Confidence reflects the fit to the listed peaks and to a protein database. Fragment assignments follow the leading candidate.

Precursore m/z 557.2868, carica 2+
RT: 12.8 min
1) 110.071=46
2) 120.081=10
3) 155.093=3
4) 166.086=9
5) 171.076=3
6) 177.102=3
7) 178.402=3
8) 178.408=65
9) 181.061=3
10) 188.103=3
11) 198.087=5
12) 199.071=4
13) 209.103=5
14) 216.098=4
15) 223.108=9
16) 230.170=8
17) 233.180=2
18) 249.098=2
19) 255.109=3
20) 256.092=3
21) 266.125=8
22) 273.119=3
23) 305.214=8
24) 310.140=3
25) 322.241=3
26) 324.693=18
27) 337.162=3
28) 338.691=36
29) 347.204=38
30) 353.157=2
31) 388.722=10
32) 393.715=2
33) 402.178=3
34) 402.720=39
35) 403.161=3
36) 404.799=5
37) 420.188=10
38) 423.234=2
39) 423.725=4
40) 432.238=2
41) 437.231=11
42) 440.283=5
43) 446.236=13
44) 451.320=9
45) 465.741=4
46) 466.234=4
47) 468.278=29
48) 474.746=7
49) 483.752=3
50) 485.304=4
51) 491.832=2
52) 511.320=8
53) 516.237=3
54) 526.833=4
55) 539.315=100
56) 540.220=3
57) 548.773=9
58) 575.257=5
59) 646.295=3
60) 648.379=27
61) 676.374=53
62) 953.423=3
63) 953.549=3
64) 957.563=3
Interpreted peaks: 166.086 is y1, 223.108 is y2, 310.140 is y3, 575.257 is y5, 646.295 is y6, 468.278 is b1, 539.315 is b2, 676.374 is b3, 402.720 is b4²⁺, 446.236 is b5²⁺, 474.746 is b6²⁺, 420.188 is y4-H2O, 393.715 is b4-H2O²⁺, 437.231 is b5-H2O²⁺, 465.741 is b6-H2O²⁺, 466.234 is b6-NH3²⁺, 440.283 is a1, 511.320 is a2, 648.379 is a3, 548.773 is precursor-NH3²⁺, 188.103 is QS-CO internal, 198.087 is QS-H2O internal, 209.103 is AH internal, 216.098 is QS internal, 255.109 is QSG-H2O internal, 266.125 is HQ internal, 273.119 is QSG internal, 337.162 is AHQ internal, 353.157 is HQS internal, 110.071 is Imm-H, 120.081 is Imm-F, 305.214 is cleaved tag
What it could be:
1. (+304.21)-YAHQSGF | 95%
Chemical formula: C45[13C]7H73N11[15N]2O14 | Monoisotopic mass: 1112.5575 Da | Precursor error: +1.3 ppm | Share of listed intensity explained: 63% | Organism: Homo sapiens | Precursor neutral mass: 1112.559 Da | Peptide ends: one end was not made by the enzyme | Order not fixed by the main ion series: none

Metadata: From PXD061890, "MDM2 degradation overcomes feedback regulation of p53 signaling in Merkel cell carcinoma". The sample originates from Homo sapiens. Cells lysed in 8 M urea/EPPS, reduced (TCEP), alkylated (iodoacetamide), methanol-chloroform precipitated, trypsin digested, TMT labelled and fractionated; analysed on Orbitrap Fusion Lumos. Protein digestion was performed with trypsin. Fragment spectra were generated by HCD and measured on Orbitrap Fusion Lumos.